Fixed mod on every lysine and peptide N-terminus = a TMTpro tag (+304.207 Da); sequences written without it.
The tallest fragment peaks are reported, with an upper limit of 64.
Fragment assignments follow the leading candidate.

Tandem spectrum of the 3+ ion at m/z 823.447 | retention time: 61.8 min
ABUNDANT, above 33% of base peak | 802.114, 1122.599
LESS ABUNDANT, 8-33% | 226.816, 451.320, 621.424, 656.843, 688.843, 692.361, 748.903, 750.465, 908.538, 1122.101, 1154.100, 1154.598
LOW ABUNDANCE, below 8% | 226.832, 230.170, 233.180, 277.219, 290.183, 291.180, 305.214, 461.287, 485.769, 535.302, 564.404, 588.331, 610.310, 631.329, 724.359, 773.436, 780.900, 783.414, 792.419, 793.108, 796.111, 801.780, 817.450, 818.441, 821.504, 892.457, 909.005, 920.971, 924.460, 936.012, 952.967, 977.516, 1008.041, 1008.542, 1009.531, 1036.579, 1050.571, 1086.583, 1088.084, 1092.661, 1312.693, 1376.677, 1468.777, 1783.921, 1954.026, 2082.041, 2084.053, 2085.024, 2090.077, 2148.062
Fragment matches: 451.32 y1 +K, 564.40 y2 +L, 621.42 y3 +G, 750.47 y4 +E, 821.50 y5 +A, 908.54 y6 +S, 1092.66 y8 +AL, 909.01 y14 2+, 631.33 b8 2+, 1376.68 b9 +D, 688.84 b9 2+, 724.36 b10 2+ +A, 780.90 b11 2+ +L, 924.46 b14 2+ +SAE, 952.97 b15 2+ +G, 588.33 b3-CH4SO, 1783.92 b14-CH4SO, 1954.03 b16-CH4SO, 802.11 precursor-CH4SO 3+, 817.45 precursor-H2O 3+, 305.21 whole tag
Best hit: M(ox)AERPEVQDALSAEGLK
Conf.: very high
Chemical formula: C93[13C]14H180N24[15N]4O35S | Calculated mass: 2467.3238 Da | Intensity explained: 46% | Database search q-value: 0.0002 | Measured neutral mass: 2467.319 Da | Order not fixed by the main ion series: M1-E3, R4-Q8

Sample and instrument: Proteins were cut into peptides with trypsin. Measured on Orbitrap Fusion Lumos.